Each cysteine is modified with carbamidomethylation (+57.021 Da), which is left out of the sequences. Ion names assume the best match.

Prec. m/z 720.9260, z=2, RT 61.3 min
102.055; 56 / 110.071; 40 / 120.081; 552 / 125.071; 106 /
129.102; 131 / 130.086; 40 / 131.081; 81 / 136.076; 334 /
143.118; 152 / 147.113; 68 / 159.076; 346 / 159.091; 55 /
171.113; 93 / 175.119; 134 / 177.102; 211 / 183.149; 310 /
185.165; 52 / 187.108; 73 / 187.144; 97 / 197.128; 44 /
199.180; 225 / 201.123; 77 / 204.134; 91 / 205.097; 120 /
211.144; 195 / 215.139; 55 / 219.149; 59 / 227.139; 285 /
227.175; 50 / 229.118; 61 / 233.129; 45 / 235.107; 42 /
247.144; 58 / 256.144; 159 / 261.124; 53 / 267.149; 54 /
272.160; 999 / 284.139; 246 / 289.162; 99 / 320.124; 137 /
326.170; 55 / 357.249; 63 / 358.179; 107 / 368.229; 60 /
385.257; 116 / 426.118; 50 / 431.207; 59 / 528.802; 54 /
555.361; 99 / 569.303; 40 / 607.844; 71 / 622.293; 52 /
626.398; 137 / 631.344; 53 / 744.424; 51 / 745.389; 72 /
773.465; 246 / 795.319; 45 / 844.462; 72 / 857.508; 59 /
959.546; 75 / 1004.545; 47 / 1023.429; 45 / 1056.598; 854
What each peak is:
| m/z | ion |
|---|---|
| 175.119 | y1 |
| 385.257 | y3 |
| 555.361 | y5 |
| 626.398 | y6 |
| 773.465 | y7 |
| 959.546 | y8 |
| 528.802 | y9^2+ |
| 159.076 | b2 |
| 272.160 | b3 |
| 368.229 | y3-17 |
| 131.081 | a2 |
| 143.118 | int(GI-28) |
| 171.113 | int(GI) |
| 183.149 | int(IP-28) |
| 211.144 | int(IP) |
| 256.144 | int(PW-28) |
| 284.139 | int(PW) |
| 431.207 | int(PWF) |
| 120.081 | immonium F |
| 159.091 | immonium W |
Candidate: SALIPWFAGIPIR - 90%
PTMs: none
Mass error: +5.9 ppm
Cleavages seen: 9 of 12
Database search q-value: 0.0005
From protein: lipopolysaccharide heptosyltransferase II (rfaF, B6EPB8)
Measured neutral mass: 1439.837 Da
Probable co-eluting peptide: LIPLM(+15.99)ILNALEGK (2+), giving y1 147.113, y2 204.134, b2 227.175, y6 631.344, y7 744.424, y8 857.508, y9 1004.545

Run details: The sample was obtained from Aliivibrio salmonicida LFI1238. Recorded for this sample: strain: LFI1238; medium: minimal medium with 1% beta-chitin as sole carbon source; time: mid-exponential phase. Protease used: trypsin. Data were collected with HCD fragmentation on Q Exactive.